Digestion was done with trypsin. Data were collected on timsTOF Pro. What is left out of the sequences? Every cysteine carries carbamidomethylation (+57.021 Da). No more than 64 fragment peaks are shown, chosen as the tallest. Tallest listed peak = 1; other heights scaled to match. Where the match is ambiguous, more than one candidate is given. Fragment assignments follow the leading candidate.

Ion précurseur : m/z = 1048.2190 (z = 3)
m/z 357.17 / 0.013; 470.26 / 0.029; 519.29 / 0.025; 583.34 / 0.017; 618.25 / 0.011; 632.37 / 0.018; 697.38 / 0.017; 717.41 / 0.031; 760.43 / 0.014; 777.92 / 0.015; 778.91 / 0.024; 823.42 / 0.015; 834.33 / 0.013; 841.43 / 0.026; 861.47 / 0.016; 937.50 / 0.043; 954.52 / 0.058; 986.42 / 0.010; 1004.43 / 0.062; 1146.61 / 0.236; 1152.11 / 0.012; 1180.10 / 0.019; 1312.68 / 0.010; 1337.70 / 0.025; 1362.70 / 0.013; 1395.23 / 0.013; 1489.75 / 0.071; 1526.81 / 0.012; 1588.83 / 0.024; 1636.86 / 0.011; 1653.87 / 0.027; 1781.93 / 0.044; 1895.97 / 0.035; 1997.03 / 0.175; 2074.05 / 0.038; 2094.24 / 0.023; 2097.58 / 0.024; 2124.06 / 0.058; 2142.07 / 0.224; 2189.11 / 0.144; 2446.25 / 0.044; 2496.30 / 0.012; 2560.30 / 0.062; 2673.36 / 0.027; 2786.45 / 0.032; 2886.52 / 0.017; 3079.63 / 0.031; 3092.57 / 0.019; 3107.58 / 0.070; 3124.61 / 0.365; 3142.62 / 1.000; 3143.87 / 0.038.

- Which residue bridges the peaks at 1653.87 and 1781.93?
  Here the gap is 128.06, a match for glutamine (Q) with its residue mass of 128.06.

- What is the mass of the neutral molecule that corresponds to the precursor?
  The neutral mass is 3141.635 Da, from (m/z − 1.00728) × 3.

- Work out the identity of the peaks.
  357.17 [b3] | 470.26 [b4] | 519.29 [y5] | 583.34 [b5] | 632.37 [y6] | 697.38 [b6] | 760.43 [y7] | 777.92 [b14 2+] | 823.42 [b8-H2O] | 841.43 [b8] | 861.47 [y8] | 937.50 [b9-NH3] | 954.52 [b9] | 1146.61 [y11] | 1180.10 [y22 2+] | 1312.68 [b24 2+] | 1489.75 [y14] | 1588.83 [y15] | 1636.86 [b15-NH3] | 1653.87 [b15] | 1781.93 [b16] | 1895.97 [b17] | 1997.03 [b18] | 2074.05 [y19-H2O] | 2189.11 [y20] | 2446.25 [y23] | 2560.30 [y24] | 2673.36 [y25] | 2786.45 [y26] | 3142.62 [prec]

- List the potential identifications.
  * QEVILNSGIPM[Oxidation]KDLVQNTPTSTQISVTGR (almost certain)

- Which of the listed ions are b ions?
  b3, b4, b5, b6, b8, b9, b14, b15, b16, b17, b18 and b24.

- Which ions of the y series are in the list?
  y5, y6, y7, y8, y11, y14, y15, y20, y22, y23, y24, y25 and y26.

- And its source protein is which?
  Uncharacterized protein (LOC116042790, A0A8C9WZR1, Sander lucioperca), residues 948 to 976.

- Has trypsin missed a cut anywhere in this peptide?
  1 missed, following K12.